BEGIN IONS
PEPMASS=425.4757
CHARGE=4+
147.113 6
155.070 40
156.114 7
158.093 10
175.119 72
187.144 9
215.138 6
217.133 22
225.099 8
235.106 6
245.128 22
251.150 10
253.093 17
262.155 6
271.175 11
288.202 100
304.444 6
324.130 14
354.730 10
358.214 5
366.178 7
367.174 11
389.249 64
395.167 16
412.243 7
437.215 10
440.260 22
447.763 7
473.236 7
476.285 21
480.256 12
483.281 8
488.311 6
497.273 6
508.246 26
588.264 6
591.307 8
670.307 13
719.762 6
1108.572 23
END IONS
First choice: AADHLKPFLDDSTLR
Confidence in the match: 99%
Modifications: none
Precursor mass error: +0.0 ppm
Matched intensity: 78%
Backbone bonds with an ion: 8 of 14
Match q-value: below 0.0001
Source protein: U4/U6 small nuclear ribonucleoprotein Prp3 (PRPF3, O43395)
Protein's organism: Homo sapiens
Precursor neutral mass: 1697.874 Da
Order taken from the database: A1-H4, K6-L9
Ions assigned: y1 (175.119), y2 (288.202), y3 (389.249), y4 (476.285), y5 (591.307), b4 (395.167), b5 (508.246), b9 2+ (497.273), b10 (1108.572), y1-NH3 (158.093), y2-NH3 (271.175), a4 (367.174), a5 (480.256), internal TL-CO (187.144), internal TL (215.138), internal PF-CO (217.133), internal DH-CO (225.099), internal PF (245.128), internal HL (251.150), internal DH (253.093), internal ADH (324.130), internal PFL (358.214), internal DHL (366.178), internal ADHL (437.215), internal PFLD (473.236), internal PFLDD (588.264)

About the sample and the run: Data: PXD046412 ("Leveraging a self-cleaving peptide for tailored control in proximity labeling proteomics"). The sample was taken from Homo sapiens. Sample conditions: material: cells; extract: streptavidin pull-down of biotinylated proteins. Proteins were cut into peptides with trypsin. Acquisition instrument: Q Exactive HF. Multiply charged fragments may be listed at their singly charged m/z, since the data were charge-deconvoluted.